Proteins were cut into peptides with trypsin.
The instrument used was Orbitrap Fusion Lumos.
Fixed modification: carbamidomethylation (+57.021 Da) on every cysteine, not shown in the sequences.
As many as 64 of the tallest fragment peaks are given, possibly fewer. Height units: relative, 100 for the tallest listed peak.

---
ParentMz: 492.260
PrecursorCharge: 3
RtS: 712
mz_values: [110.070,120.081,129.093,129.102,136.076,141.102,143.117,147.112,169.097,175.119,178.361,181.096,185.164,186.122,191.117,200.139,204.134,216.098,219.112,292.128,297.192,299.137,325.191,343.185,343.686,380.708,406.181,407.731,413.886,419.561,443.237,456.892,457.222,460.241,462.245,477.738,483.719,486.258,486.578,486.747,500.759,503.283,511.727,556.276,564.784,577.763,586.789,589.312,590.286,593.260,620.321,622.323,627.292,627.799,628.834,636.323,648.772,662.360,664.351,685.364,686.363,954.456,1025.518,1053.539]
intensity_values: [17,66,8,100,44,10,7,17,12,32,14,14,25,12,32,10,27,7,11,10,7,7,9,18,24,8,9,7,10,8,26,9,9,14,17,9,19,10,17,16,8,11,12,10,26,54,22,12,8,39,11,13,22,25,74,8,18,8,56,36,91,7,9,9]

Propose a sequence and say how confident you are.
FAKERQPDEAVGK
How sure: 99%

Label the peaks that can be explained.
{"120.081": "Imm-F", "129.102": "y1-H2O", "147.112": "y1", "186.122": "y2-H2O", "191.117": "a2", "204.134": "y2", "219.112": "b2", "380.708": "b6²⁺", "443.237": "y12³⁺", "477.738": "b8-H2O²⁺", "486.258": "precursor-H2O³⁺", "486.578": "precursor-NH3³⁺", "486.747": "b8²⁺", "503.283": "y5", "556.276": "y10-NH3²⁺", "564.784": "y10²⁺", "586.789": "b10²⁺", "620.321": "y11-NH3²⁺", "628.834": "y11²⁺", "636.323": "b11²⁺", "664.351": "y12²⁺"}